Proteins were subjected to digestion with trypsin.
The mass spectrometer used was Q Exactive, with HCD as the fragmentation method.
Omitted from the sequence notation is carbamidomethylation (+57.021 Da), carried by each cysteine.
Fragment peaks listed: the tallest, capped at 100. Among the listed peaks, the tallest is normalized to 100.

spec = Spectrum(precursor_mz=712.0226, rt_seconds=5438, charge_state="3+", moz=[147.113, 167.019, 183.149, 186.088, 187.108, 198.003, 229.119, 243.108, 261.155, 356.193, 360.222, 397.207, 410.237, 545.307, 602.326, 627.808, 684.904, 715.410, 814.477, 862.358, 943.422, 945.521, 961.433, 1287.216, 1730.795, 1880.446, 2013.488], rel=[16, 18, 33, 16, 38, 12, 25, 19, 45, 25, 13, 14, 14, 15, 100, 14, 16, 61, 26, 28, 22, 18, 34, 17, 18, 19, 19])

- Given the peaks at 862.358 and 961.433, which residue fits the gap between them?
  Measured gap 99.075 versus residue mass 99.068: a match to valine (V).

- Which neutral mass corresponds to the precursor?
  Take the m/z, subtract 1.00728, multiply what remains by 3, and you get 2133.046 Da.

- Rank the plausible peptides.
  VTDAQTMDVVEMVLGGQVNK - 99%

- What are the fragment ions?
  147.113 [y(1)]; 186.088 [int(GQ)]; 229.119 [int(VE)]; 243.108 [int(GGQ)]; 261.155 [y(2)]; 356.193 [int(LGGQ)]; 360.222 [y(3)]; 545.307 [y(5)]; 602.326 [y(6)]; 715.410 [y(7)]; 814.477 [y(8)]; 862.358 [b(8)]; 943.422 [b(9)-H2O]; 945.521 [y(9)]; 961.433 [b(9)]

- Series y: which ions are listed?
  y1, y2, y3, y5, y6, y7, y8 and y9.